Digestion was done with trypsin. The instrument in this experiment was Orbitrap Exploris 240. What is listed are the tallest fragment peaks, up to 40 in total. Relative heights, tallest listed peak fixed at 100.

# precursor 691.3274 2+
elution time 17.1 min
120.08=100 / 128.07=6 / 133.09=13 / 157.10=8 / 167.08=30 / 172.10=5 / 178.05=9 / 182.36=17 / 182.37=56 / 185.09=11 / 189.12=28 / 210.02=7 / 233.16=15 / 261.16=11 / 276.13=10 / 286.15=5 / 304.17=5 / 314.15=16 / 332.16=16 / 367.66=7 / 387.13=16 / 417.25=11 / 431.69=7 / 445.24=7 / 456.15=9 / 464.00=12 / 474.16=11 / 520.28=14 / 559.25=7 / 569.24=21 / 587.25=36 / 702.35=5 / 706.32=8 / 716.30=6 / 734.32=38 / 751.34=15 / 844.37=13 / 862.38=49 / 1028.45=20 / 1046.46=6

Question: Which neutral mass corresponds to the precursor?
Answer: Take the m/z, subtract 1.00728, multiply what remains by 2, and you get 1380.640 Da.

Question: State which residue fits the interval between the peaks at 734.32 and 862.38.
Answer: The residue mass of glutamine (Q) is 128.06, which matches the gap of 128.06.

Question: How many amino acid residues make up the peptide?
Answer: Length: 12 residues.

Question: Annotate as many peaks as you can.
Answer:
- 189.12: y2
- 520.28: y5
- 387.13: b3
- 474.16: b4
- 587.25: b5
- 734.32: b6
- 862.38: b7
- 1046.46: b9
- 456.15: b4-H2O
- 569.24: b5-H2O
- 716.30: b6-H2O
- 844.37: b7-H2O
- 1028.45: b9-H2O
- 559.25: a5
- 706.32: a6
- 157.10: int. PS-CO
- 167.08: int. PS-H2O
- 185.09: int. PS
- 233.16: int. LF-CO
- 261.16: int. LF
- 276.13: int. FQ
- 314.15: int. PSF-H2O
- 332.16: int. PSF
- 445.24: int. PSFL
- 702.35: int. PESLFQ
- 120.08: immonium F

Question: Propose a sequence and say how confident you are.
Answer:
* C[Carbamidomethyl]PESLFQPSFLG (secure)

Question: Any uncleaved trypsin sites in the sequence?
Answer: Zero.

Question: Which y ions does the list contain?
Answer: y2 and y5.

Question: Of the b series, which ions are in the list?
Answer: b3, b4, b5, b6, b7 and b9.

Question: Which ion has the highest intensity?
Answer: You are looking at immonium F at m/z 120.08, which corresponds to the immonium ion of phenylalanine.